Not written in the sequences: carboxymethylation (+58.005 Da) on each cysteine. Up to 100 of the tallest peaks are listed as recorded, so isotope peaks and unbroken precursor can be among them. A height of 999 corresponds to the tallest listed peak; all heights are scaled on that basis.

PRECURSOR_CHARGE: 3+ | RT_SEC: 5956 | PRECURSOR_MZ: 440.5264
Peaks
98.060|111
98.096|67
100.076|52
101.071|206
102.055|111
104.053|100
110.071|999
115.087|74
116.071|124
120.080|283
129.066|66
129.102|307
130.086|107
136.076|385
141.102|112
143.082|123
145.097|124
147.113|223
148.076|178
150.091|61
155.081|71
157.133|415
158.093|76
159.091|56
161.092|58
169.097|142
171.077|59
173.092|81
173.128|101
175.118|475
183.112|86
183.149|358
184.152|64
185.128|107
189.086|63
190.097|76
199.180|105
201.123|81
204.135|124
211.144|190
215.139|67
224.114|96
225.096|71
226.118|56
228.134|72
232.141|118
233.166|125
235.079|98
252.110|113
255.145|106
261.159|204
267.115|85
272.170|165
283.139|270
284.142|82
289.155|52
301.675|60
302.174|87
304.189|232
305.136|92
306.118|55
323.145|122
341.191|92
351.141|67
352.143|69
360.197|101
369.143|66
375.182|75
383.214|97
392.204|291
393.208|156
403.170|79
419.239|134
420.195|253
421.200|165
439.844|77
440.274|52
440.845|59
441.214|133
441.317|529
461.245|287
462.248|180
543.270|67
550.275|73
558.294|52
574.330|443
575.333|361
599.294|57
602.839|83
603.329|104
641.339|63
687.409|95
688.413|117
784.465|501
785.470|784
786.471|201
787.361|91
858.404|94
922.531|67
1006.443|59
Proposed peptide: GACHGQTGMFPR - 99%
Modifications: only the fixed ones | Formula: C54H82N18O17S2 | Error: +2.0 ppm | Share of listed intensity explained: 18% | Bond coverage: 5 of 11 | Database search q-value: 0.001 | Neutral mass: 1318.557 Da
Peaks accounted for:
mz,ion
101.07,a2
104.05,imm(M)
110.07,imm(H)
120.08,imm(F)
129.07,b2
158.09,y1-NH3
175.12,y1
255.15,y2-NH3
272.17,y2
419.24,y3
550.28,y4
Further peaks fit a co-eluting peptide: LPANHPLLTGQR/3 at m/z 439.59, with b2 211.14, y3 360.20, y4 461.25, y5 574.33, y6 687.41, y7 784.47

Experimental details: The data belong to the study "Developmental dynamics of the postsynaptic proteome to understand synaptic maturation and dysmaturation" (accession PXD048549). Organisms in this study: Callithrix jacchus and Mus musculus. Peptides were generated by digestion with trypsin. Spectra from Q Exactive HF-X, fragmentation method HCD.